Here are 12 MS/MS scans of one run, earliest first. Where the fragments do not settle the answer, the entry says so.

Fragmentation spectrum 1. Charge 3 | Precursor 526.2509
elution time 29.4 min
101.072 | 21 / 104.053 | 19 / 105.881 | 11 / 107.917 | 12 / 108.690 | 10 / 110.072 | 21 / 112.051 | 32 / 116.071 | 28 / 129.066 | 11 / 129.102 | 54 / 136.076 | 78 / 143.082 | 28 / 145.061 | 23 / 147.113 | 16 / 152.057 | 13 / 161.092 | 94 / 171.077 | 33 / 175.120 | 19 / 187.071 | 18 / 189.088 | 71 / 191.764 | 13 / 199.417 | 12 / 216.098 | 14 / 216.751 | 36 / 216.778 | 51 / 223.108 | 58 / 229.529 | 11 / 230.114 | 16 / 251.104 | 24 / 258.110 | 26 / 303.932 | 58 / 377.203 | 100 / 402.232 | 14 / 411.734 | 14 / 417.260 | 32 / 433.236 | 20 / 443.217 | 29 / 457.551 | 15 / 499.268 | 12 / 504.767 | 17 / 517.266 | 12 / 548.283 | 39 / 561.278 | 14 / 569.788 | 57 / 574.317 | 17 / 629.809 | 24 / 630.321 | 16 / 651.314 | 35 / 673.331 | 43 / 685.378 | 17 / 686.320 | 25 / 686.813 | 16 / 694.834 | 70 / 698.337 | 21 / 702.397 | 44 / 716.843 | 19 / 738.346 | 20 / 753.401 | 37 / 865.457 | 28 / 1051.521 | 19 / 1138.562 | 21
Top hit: TSSYSGEYGGK(+43.01)GGKR
Confidence in the match: moderate, 70%
Close rivals: TSSYSGEYGGKGGK(+43.01)R (very low, 10%)
Fragment assignments (top candidate): imm Y at 136.08; int SG at 145.06; a_2 at 161.09; b_2-H2O at 171.08; y_1 at 175.12; int GE at 187.07; b_2 at 189.09; int SY-CO at 223.11; int SY at 251.10; b_3-H2O at 258.11; y_4 at 417.26; y_8^2+ at 433.24; y_10-H2O^2+ at 517.27; y_11-NH3^2+ at 561.28; y_11^2+ at 569.79; y_12^2+ at 651.31; y_7-NH3 at 685.38; y_13-NH3^2+ at 686.32; y_13^2+ at 694.83; y_7 at 702.40; y_14^2+ at 738.35; y_8 at 865.46; y_10 at 1051.52; y_11 at 1138.56

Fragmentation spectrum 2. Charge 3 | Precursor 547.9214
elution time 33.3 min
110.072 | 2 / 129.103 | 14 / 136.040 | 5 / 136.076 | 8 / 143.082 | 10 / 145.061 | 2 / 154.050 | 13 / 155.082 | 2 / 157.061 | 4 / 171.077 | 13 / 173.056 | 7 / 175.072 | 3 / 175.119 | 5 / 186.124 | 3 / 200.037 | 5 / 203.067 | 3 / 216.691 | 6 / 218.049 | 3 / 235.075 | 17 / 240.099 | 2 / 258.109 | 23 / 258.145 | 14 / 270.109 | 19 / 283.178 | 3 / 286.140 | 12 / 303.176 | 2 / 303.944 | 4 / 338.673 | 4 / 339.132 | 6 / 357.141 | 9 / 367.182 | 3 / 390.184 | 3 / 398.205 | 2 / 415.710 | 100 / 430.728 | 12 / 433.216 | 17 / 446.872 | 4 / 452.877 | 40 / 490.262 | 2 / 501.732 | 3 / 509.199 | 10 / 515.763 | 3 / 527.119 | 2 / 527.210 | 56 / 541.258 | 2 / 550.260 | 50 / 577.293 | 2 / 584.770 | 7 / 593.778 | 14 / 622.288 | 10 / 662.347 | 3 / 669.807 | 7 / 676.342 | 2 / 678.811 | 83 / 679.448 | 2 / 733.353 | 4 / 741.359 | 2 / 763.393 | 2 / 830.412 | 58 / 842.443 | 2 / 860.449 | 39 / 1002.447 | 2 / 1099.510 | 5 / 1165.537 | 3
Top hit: DGIP(+15.99)GSPGDPGKDGGSGR
Confidence in the match: moderate, 75%
Fragment assignments: int P(+15.99)G-CO at 143.08; a_2 at 145.06; int PG at 155.08; int P(+15.99)G at 171.08; b_2 at 173.06; y_1 at 175.12; int GK at 186.12; int P(+15.99)GS-H2O at 240.10; int P(+15.99)GS at 258.11; a_3 at 258.15; int PGD at 270.11; int PGK at 283.18; b_3 at 286.14; y_7^2+ at 338.67; int SPGD at 357.14; y_8^2+ at 367.18; int DPGK at 398.21; y_9^2+ at 415.71; y_5 at 433.22; y_15^3+ at 452.88; y_11^2+ at 501.73; int P(+15.99)GSPGD at 527.21; y_12-H2O^2+ at 541.26; y_12^2+ at 550.26; y_13-H2O^2+ at 584.77; y_13^2+ at 593.78; y_14^2+ at 622.29; y_15-H2O^2+ at 669.81; y_7 at 676.34; y_15^2+ at 678.81; y_8 at 733.35; y_9 at 830.41; y_12 at 1099.51

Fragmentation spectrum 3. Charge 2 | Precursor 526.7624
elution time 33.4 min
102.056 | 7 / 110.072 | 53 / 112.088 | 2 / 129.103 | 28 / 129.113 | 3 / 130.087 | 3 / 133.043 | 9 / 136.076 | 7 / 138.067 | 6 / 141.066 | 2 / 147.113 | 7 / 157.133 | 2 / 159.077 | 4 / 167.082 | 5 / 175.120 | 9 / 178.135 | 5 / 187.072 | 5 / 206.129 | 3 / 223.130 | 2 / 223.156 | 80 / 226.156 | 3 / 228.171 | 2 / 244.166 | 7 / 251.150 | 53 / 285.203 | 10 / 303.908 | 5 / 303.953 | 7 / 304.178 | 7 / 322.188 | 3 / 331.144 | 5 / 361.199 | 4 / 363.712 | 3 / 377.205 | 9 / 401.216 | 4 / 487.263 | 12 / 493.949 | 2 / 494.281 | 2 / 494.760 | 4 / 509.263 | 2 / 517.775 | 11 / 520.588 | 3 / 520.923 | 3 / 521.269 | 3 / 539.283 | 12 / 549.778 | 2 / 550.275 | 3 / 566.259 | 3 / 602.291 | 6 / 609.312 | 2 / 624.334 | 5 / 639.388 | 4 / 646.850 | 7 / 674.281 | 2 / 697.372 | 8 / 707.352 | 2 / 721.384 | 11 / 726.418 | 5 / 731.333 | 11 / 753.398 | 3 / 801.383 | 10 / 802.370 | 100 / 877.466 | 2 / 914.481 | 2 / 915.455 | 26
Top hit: HIAEDS(-18.01)DRK
Confidence in the match: low, 55%
Close rivals: HIAEDSD(-18.01)RK (very low, 30%)
Fragment assignments (top candidate): imm E at 102.06; imm H at 110.07; imm R-NH3 at 112.09; y_1-H2O at 129.10; imm R at 129.11; y_1-NH3 at 130.09; y_1 at 147.11; a_2 at 223.16; b_2 at 251.15; y_2-H2O at 285.20; b_3-H2O at 304.18; b_3 at 322.19; y_3-NH3 at 401.22; y_4 at 487.26; b_5 at 566.26; y_5 at 602.29; y_6 at 731.33; y_7 at 802.37; y_8 at 915.46

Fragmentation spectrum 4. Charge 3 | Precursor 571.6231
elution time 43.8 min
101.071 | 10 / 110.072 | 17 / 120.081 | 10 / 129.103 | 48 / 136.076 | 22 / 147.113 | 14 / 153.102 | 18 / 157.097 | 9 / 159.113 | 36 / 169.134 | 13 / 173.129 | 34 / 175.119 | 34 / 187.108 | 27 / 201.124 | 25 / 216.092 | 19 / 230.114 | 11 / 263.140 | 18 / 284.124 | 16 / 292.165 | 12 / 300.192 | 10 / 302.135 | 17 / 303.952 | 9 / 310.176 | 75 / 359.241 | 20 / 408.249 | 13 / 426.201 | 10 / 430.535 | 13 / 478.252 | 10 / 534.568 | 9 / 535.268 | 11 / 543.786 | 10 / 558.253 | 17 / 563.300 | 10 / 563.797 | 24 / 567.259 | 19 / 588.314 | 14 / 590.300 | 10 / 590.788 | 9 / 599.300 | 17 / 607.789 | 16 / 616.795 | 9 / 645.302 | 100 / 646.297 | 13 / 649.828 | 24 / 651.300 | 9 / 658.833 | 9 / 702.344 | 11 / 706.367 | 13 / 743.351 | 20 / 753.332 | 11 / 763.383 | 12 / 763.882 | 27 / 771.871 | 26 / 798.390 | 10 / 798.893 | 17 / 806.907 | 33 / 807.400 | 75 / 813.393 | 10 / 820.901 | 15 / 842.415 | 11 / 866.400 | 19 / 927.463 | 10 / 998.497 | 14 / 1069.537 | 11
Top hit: VSDLTQAAN(-17.03)KNNDALR
Confidence in the match: moderate, 65%
Close rivals: VSDLTQAANKN(-17.03)NDALR (very low, 5%)
Fragment assignments (top candidate): imm Q at 101.07; a_2 at 159.11; y_1 at 175.12; b_2 at 187.11; b_3-H2O at 284.12; b_3 at 302.14; y_3 at 359.24; y_10^2+ at 535.27; y_5 at 588.31; y_11-H2O^2+ at 590.30; y_11-NH3^2+ at 590.79; y_11^2+ at 599.30; y_12^2+ at 649.83; y_6 at 702.34; y_13^2+ at 706.37; y_14^2+ at 763.88; y_15-H2O^2+ at 798.39; y_15-NH3^2+ at 798.89; y_15^2+ at 807.40; b_9-NH3 at 866.40; y_8 at 927.46; y_9 at 998.50; y_10 at 1069.54

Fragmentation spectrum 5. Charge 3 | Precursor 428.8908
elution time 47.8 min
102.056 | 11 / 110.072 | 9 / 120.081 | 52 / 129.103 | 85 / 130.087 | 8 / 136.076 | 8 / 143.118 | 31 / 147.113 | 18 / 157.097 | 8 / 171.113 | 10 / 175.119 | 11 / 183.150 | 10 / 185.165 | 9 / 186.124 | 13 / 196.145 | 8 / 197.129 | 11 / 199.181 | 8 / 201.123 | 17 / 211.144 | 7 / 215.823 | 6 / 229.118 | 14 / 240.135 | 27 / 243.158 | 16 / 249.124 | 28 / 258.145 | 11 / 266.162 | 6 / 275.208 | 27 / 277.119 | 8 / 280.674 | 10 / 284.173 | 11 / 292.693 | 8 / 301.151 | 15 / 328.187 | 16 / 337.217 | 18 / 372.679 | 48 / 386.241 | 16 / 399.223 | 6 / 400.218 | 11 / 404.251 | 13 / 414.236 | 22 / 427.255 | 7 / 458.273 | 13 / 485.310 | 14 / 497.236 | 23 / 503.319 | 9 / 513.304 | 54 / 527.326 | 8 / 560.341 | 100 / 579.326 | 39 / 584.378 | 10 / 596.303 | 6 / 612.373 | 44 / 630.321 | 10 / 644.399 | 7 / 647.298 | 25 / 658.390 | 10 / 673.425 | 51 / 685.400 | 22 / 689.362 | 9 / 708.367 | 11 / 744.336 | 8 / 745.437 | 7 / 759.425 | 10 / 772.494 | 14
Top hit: QIS(-18.01)EGVEYIHK
Confidence in the match: very low, 15%
Close rivals: QISE(-18.01)GVEYIHK (very low, 15%)
Fragment assignments (top candidate): imm E at 102.06; imm H at 110.07; y_1-H2O at 129.10; y_1-NH3 at 130.09; imm Y at 136.08; y_1 at 147.11; y_2-H2O at 266.16; y_2 at 284.17; b_5 at 497.24; b_6 at 596.30; y_5 at 689.36

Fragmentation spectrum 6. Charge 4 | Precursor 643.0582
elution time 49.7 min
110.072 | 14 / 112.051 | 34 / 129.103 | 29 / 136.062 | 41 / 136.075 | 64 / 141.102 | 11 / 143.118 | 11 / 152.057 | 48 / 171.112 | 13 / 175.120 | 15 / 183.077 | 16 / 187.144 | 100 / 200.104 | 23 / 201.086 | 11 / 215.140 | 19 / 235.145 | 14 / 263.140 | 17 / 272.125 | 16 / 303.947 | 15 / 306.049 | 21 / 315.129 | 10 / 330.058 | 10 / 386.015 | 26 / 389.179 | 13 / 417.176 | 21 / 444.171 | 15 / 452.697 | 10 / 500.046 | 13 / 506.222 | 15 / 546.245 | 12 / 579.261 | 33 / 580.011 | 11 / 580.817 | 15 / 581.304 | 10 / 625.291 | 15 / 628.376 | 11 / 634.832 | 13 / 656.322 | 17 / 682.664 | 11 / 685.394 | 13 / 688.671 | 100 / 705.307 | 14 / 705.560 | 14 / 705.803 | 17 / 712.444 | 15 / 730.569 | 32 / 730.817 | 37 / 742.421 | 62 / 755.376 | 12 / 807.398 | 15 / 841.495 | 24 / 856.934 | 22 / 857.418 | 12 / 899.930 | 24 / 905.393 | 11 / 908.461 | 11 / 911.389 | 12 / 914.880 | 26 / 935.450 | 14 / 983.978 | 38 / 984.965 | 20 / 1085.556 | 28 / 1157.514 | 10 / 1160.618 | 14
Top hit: EAAYAPPASGNQN(+0.98)HPGMYPVSGPKK
Confidence in the match: low, 40%
Close rivals: EAAYAPPASGN(+0.98)QNHPGMYPVSGPKK (low, 40%); EAAYAPPASGNQ(+0.98)NHPGMYPVSGPKK (very low, 5%)
Fragment assignments (top candidate): imm H at 110.07; y_1-H2O at 129.10; imm Y at 136.08; b_2-H2O at 183.08; b_2 at 201.09; b_3 at 272.13; b_4-H2O at 417.18; b_5 at 506.22; y_11^2+ at 580.82; y_19^3+ at 656.32; y_20^3+ at 688.67; b_14^2+ at 705.31; b_14^2+ isotope at 705.80; y_7 at 712.44; y_17^2+ at 899.93; y_18^2+ at 935.45; y_19^2+ at 983.98; b_12 at 1157.51; y_11 at 1160.62

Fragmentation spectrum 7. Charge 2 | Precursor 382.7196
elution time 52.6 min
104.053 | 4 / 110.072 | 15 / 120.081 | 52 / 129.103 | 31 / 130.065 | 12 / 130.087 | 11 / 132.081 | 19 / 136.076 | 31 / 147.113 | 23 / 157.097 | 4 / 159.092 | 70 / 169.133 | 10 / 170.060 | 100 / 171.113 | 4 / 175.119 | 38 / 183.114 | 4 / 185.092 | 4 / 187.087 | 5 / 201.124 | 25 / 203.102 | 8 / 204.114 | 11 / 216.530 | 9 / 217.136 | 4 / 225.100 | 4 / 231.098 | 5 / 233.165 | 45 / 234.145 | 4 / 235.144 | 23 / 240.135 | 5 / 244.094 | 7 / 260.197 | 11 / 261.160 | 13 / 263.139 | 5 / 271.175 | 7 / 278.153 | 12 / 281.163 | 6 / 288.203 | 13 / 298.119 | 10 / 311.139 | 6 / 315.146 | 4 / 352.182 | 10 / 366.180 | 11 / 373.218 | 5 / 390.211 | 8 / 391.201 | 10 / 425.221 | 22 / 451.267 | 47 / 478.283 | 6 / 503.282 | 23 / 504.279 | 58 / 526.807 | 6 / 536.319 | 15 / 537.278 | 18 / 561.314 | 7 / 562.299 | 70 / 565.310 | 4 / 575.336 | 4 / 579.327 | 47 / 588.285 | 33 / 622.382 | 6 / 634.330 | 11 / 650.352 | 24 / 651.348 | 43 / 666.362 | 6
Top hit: IFGGEIK selected as M+1
Confidence in the match: very low, 25%
Close rivals: (+43.01)-FTVLGGK (very low, 15%)
Fragment assignments (top candidate): imm F at 120.08; y_1-H2O at 129.10; y_1-NH3 at 130.09; y_1 at 147.11; a_2 at 233.17; y_2 at 260.20; b_2 at 261.16; prec-H2O^2+ at 373.22; y_5 at 503.28; y_6 at 650.35

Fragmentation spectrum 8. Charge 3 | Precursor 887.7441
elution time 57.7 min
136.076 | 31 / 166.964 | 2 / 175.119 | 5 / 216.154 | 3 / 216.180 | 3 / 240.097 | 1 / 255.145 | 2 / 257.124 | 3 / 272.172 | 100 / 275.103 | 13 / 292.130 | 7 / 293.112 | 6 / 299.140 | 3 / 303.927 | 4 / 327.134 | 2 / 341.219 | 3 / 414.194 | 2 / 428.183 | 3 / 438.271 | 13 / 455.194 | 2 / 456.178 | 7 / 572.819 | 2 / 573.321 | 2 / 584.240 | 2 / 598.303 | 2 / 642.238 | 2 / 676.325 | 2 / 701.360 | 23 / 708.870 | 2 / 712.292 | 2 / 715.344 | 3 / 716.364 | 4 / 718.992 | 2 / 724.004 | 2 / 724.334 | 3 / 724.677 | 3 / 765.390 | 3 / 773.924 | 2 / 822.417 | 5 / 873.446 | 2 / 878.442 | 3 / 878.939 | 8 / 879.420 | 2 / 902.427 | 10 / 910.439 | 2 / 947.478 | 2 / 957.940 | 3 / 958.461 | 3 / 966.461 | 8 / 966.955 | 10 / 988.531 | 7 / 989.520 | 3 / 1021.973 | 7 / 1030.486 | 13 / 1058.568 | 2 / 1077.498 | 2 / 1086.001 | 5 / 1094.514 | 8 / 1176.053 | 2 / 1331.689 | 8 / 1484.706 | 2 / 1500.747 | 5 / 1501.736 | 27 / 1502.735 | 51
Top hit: ADSVDPEMQVPENTASKGEGDAKER selected as M+1
Confidence in the match: very low, 30%
Close rivals: RC(+57.02)HEFVTFEC(+57.02)PGAGKGPQTDDPR (very low, 10%)
Fragment assignments (top candidate): y_1 at 175.12; y_9 at 989.52

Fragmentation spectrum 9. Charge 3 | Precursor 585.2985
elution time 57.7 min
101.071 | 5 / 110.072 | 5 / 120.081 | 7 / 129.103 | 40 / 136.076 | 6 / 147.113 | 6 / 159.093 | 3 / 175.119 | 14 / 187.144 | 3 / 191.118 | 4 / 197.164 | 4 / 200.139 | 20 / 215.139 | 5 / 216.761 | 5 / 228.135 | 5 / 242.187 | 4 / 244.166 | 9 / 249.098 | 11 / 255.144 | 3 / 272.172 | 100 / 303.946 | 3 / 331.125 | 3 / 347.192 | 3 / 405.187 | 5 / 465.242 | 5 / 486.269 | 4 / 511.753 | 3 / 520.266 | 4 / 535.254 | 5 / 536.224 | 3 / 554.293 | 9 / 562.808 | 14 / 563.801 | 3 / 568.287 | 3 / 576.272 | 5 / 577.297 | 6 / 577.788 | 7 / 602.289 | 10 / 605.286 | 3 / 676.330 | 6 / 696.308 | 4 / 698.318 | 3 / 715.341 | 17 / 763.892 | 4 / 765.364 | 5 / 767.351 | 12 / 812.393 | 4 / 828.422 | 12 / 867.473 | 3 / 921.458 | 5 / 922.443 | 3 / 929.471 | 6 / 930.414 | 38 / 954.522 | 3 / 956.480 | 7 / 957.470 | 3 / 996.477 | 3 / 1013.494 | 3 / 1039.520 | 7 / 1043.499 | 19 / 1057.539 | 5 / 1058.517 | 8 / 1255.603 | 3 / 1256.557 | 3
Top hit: NIDRTDLQT(-18.01)ITNDPR
Confidence in the match: high, 85%
Calculated monoisotopic mass: 1752.8755 Da
Precursor mass error: -1.0 ppm
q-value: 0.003
Fragment assignments: imm Q at 101.07; y_1 at 175.12; int IT-CO at 187.14; a_2 at 200.14; int IT at 215.14; b_2 at 228.14; y_2-NH3 at 255.14; y_2 at 272.17; int TND at 331.13; int IDRT at 486.27; b_9-NH3^2+ at 511.75; b_9^2+ at 520.27; b_10-NH3^2+ at 568.29; y_5 at 602.29; b_6-NH3 at 698.32; b_6 at 715.34; b_7 at 828.42; b_8 at 956.48; b_9 at 1039.52

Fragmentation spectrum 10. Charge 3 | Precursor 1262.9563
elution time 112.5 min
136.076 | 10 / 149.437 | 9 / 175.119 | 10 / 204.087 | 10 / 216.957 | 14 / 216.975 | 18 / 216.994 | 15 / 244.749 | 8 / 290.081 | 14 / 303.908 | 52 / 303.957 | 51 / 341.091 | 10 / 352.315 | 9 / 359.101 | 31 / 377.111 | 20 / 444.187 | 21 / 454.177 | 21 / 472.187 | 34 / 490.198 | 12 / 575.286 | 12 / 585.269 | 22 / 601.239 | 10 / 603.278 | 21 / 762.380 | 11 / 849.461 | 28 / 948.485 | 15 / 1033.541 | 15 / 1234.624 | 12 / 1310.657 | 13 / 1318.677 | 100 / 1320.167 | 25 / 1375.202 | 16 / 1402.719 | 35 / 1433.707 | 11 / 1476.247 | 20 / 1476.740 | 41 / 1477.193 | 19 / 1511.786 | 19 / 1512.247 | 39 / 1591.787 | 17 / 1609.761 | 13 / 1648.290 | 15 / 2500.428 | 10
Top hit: EC(+57.02)SLLC(+57.02)ASDLPLC(+57.02)TVAVQDLHPVEIDGVYQNLR selected as M+2
Confidence in the match: high, 90%
Calculated monoisotopic mass: 3783.8270 Da
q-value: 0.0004
Fragment assignments: imm Y at 136.08; y_1 at 175.12; b_2 at 290.08; b_3-H2O at 359.10; b_3 at 377.11; b_4-H2O at 472.19; b_4 at 490.20; a_5 at 575.29; b_5-H2O at 585.27; b_5 at 603.28; y_7 at 849.46; y_16^2+ at 948.49; y_18^2+ at 1033.54; y_23^2+ at 1318.68; y_24^2+ at 1375.20; y_12 at 1402.72; y_26^2+ at 1476.25; y_26^2+ isotope at 1476.74; y_27^2+ at 1511.79; y_28^2+ at 1591.79

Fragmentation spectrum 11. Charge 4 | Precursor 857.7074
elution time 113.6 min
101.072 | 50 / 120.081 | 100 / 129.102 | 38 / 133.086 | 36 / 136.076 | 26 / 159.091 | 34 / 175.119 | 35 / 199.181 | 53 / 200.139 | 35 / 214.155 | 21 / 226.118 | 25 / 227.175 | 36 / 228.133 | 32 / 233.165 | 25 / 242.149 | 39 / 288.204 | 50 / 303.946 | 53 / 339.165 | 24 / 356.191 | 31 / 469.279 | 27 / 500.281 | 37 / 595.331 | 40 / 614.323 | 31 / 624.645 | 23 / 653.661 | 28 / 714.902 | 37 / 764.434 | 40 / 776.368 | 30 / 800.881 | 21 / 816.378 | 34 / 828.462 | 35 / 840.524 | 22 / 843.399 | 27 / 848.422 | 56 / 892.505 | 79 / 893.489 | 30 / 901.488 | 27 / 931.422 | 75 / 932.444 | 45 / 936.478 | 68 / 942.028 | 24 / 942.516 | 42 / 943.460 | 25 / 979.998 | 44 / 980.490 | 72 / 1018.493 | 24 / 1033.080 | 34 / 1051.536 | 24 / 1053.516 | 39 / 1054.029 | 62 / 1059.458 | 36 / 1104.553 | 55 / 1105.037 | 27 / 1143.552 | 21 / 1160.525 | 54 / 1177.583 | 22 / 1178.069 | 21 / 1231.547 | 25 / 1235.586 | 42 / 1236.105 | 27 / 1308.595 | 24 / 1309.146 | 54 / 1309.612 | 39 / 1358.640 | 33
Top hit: LFLKKPTETQELVQQVLSLATQDSDNPDLR selected as M+1
Confidence in the match: high, 85%
Calculated monoisotopic mass: 3425.8042 Da
Fragment assignments: imm Q at 101.07; imm F at 120.08; y_1 at 175.12; a_2 at 233.17; y_2 at 288.20; int VQQ at 356.19; y_4 at 500.28; b_15^3+ at 595.33; y_5 at 614.32; b_12^2+ at 714.90; b_13^2+ at 764.43; y_7 at 816.38; b_14^2+ at 828.46; b_15^2+ at 892.51; y_8 at 931.42; b_16^2+ at 942.03; b_18-H2O^2+ at 1033.08; y_9 at 1059.46; y_10 at 1160.53; y_11 at 1231.55

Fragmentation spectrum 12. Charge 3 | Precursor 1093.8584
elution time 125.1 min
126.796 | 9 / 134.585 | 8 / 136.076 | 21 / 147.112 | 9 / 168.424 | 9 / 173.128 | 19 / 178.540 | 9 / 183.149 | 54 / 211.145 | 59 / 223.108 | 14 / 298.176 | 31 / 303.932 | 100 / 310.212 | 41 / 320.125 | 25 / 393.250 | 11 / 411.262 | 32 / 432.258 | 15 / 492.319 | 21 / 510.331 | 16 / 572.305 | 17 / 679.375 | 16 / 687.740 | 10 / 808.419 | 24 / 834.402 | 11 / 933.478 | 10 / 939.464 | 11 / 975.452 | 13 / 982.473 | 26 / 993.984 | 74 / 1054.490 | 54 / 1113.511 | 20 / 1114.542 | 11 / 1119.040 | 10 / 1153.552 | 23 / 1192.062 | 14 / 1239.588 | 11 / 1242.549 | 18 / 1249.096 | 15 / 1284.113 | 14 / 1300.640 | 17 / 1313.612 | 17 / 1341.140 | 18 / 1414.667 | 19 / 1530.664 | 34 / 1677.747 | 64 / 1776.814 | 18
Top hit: YSSIFNALFTNAHGESLLAEMGC(+57.02)YGLGVTR selected as M+1
Confidence in the match: high, 90%
Calculated monoisotopic mass: 3277.5536 Da
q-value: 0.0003
Fragment assignments: imm Y at 136.08; a_2 at 223.11; b_3-H2O at 320.13; y_4 at 432.26; y_18^2+ at 975.45; y_9 at 982.47; y_10 at 1113.51; y_22^2+ at 1192.06; y_23-H2O^2+ at 1239.59; y_11 at 1242.55; y_24^2+ at 1284.11; y_12 at 1313.61; y_25^2+ at 1341.14; y_26^2+ at 1414.67

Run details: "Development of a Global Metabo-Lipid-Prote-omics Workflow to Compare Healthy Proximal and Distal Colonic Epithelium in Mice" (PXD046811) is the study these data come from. Species sampled: Mus musculus. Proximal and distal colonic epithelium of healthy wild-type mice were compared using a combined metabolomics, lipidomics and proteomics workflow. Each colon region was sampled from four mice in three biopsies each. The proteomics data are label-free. Recorded for this sample: genotype: wild type; health: healthy. Protease: trypsin. Acquired on Q Exactive HF-X with HCD.